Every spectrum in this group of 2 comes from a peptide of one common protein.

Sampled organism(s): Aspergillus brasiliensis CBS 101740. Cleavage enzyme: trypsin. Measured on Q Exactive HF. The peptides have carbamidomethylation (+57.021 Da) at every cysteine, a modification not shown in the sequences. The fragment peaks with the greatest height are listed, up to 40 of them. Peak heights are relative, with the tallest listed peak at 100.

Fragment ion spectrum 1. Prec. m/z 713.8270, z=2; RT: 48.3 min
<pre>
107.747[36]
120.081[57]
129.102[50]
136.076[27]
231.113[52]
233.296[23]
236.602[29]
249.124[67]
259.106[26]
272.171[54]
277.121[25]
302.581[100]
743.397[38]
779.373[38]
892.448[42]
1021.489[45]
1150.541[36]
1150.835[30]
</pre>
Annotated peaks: {"y2 +PR": 272.171, "y6": 779.373, "y7 +L": 892.448, "y8 +E": 1021.489, "y9 +E": 1150.541, "b2 +EF": 277.121, "b2-H2O": 259.106, "a2": 249.124, "imm F": 120.081, "imm Y": 136.076}
Matches:
- EFEELENTYPR - 0.99

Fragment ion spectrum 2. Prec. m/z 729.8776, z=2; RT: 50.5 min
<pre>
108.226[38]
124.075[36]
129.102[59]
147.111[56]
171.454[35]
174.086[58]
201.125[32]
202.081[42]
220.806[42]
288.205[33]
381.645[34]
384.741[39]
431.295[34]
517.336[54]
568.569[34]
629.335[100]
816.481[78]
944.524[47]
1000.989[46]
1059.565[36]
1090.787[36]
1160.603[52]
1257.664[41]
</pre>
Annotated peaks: {"y1 +K": 147.111, "y5": 517.336, "y8 +GEL": 816.481, "y9 +Q": 944.524, "y10 +D": 1059.565, "y11 +T": 1160.603, "y12 +P": 1257.664, "y12 2+": 629.335, "b2 +NS": 202.081, "y1-H2O": 129.102, "a2": 174.086}
Matches:
- NSPTDQGELSGILK - 0.99

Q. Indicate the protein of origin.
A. NADH-cytochrome b5 reductase (ASPBRDRAFT_63630, A0A1L9UTK1).

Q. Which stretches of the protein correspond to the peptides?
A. EFEELENTYPR (229-239), NSPTDQGELSGILK (297-310).

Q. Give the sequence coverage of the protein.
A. Coverage = 25/322 residues = 8%.